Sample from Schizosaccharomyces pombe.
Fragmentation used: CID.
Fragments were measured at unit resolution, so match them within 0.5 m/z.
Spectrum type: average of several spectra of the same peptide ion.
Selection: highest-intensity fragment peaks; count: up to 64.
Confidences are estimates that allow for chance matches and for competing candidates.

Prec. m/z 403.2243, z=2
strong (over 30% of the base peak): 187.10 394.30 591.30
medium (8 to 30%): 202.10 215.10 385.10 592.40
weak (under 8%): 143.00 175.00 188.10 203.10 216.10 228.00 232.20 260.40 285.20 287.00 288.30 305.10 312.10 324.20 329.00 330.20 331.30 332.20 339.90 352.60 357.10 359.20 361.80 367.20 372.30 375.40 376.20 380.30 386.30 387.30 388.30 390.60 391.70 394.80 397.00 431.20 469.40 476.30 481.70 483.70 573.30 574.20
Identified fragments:
| m/z | ion |
|---|---|
| 591.30 | y(5) |
| 394.30 | p-H2O^2 |
| 187.10 | a(2) |
| 215.10 | b(2) |
| 592.40 | y(5) M+1 |
| 476.30 | y(4) |
| 573.30 | y(5)-H2O |
| 330.20 | b(3) |
| 375.40 | y(3) |
| 175.00 | y(1) |
| 288.30 | y(2) |
| 376.20 | y(3) M+1 |
Sequences that fit:
1) TLDTSIR: 99%
Chemical formula: C33H60N10O13; Theoretical neutral mass: 804.4341 Da; Matched intensity: 68%; Bond coverage: 5 of 6; From protein: Cytochrome B pre-mRNA-processing protein 6 (cbp6, O43089); Location: 28-34